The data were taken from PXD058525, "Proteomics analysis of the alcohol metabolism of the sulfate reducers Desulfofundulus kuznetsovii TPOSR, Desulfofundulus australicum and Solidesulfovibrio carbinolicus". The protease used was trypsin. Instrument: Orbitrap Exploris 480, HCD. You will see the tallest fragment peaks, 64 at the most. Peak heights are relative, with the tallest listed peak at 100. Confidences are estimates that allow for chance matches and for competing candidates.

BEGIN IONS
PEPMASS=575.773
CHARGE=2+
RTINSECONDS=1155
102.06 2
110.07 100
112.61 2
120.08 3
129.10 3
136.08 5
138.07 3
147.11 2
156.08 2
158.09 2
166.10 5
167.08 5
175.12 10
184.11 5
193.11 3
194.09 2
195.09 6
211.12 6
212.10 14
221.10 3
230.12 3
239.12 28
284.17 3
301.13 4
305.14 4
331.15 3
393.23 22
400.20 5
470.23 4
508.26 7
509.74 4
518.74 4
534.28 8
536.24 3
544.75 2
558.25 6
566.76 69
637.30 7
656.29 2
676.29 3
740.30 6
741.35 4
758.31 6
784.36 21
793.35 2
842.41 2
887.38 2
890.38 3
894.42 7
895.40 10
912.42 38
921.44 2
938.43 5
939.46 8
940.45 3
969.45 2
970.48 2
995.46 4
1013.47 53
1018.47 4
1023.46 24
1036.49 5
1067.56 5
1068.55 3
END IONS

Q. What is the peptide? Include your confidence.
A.
  HTQFEDFAR (confident)

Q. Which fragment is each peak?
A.
| m/z | ion |
|---|---|
| 102.06 | immonium E |
| 110.07 | immonium H |
| 120.08 | immonium F |
| 158.09 | y1-NH3 |
| 175.12 | y1 |
| 211.12 | a2 |
| 212.10 | internal-TQ-H2O |
| 221.10 | b2-H2O |
| 230.12 | internal-TQ |
| 239.12 | b2 |
| 393.23 | y3 |
| 508.26 | y4 |
| 566.76 | precursor-H2O++ |
| 637.30 | y5 |
| 740.30 | b6-H2O |
| 758.31 | b6 |
| 784.36 | y6 |
| 887.38 | b7-H2O |
| 894.42 | y7-H2O |
| 895.40 | y7-NH3 |
| 912.42 | y7 |
| 995.46 | y8-H2O |
| 1013.47 | y8 |